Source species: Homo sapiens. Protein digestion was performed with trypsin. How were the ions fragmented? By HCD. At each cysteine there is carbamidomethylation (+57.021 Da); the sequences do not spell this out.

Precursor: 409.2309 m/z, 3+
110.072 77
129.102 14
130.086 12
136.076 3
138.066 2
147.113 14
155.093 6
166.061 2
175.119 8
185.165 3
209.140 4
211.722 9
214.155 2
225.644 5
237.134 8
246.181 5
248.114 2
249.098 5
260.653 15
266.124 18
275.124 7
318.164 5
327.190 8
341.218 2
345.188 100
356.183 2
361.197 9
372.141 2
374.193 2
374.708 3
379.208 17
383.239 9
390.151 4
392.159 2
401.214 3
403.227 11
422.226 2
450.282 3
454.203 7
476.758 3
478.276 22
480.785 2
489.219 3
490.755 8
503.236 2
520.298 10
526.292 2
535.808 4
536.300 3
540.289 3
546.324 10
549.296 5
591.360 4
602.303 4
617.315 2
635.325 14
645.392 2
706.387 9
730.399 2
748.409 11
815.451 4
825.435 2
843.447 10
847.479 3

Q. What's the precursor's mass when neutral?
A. 1224.671 Da. Working: subtract the proton mass 1.00728 from the m/z, then multiply by 3.

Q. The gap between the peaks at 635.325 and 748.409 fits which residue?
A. The separation is 113.084, consistent with leucine or isoleucine (L/I) at residue mass 113.084.

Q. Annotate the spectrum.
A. {"y1 +K": 147.113, "y2 +V": 246.181, "y3 +H": 383.239, "y4 +H": 520.298, "y4^2": 260.653, "y5 +D": 635.325, "y5^2": 318.164, "y6 +L": 748.409, "y6^2": 374.708, "y7 +V": 847.479, "y8^2 +L": 480.785, "b2 +HQ": 266.124, "b3 +L": 379.208, "b4 +V": 478.276, "b5 +L": 591.360, "b6 +D": 706.387, "b7 +H": 843.447, "b7^2": 422.226, "b8^2 +H": 490.755, "b9^2 +V": 540.289, "y1-18": 129.102, "y1-17": 130.086, "y5-18": 617.315, "y6-18": 730.399, "y9-18^2": 535.808, "y9-17^2": 536.300, "b2-18": 248.114, "b2-17": 249.098, "b3-18": 361.197, "b6-17^2": 345.188, "b7-18": 825.435, "a4": 450.282, "a7": 815.451, "precursor-18^3": 403.227, "HV-28 internal": 209.140, "HV internal": 237.134, "HH internal": 275.124, "QLV internal": 341.218, "HHV internal": 374.193, "DHH internal": 390.151, "DHHV internal": 489.219, "LDHH internal": 503.236, "Imm-H": 110.072}

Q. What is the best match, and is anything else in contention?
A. HQLVLDHHVK (prob. 0.99)

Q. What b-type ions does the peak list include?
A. b2, b3, b4, b5, b6, b7, b8 and b9.

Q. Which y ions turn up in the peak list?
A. y1, y2, y3, y4, y5, y6, y7 and y8.

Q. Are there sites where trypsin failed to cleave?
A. The peptide contains none.

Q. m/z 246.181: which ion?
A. For m/z 246.181, the assignment is y2: the last 2 residues (VK), charge 1+.